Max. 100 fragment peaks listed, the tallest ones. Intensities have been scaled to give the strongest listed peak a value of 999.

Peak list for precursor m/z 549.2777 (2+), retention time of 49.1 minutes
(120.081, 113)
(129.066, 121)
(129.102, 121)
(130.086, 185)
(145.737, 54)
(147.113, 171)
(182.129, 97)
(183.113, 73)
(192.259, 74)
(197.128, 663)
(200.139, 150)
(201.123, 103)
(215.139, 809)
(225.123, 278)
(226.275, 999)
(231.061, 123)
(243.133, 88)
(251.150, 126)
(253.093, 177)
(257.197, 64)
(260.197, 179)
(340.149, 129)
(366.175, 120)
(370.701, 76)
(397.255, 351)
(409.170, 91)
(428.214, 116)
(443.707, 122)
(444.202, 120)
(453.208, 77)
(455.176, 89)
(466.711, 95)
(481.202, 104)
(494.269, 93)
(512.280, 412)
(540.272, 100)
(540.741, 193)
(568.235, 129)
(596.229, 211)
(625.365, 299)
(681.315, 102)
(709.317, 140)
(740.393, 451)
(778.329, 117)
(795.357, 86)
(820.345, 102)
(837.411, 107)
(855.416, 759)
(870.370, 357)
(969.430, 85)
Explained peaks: a2 (215.139), y7 (855.416), y6 (740.393), y4 (512.280), y3 (397.255), y5 (625.365), b2-18 (225.123), y1-17 (130.086), y2 (260.197), DH internal (253.093), y1 (147.113), b3-18 (340.149), HL internal (251.150), DD internal (231.061), y1-18 (129.102), IDH internal (366.175), y7^2+ (428.214), y7-18 (837.411), DIDH internal (481.202), b7-18 (820.345), precursor-18^2+ (540.272), y4-18 (494.269), b4-18 (455.176), b2 (243.133), y6^2+ (370.701)
Interpretation: ELDDIDHLK
Confidence in the match: 99%
Mods: none | Error: +0.7 ppm | Matched intensity: 56% | Backbone bonds with an ion: 7 of 8 | Source protein: DNA-directed RNA polymerase subunit beta N-terminal section (rpoB1, Q8HTL6) | Species: Chlamydomonas reinhardtii | Neutral mass: 1096.541 Da | Order not shown by the fragments: E1-L2

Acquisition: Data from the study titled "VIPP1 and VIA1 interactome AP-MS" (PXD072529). The study's record names Synechocystis sp. PCC 6803 and Chlamydomonas reinhardtii. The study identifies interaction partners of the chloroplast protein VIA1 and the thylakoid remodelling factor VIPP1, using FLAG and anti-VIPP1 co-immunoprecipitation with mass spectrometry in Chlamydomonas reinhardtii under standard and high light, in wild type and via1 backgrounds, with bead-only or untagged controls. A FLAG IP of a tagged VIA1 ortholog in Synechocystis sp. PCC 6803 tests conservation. The sample: extract: co-immunoprecipitation eluate, in-gel trypsin digest. Proteolysis: trypsin. Tandem mass spectra were obtained by HCD.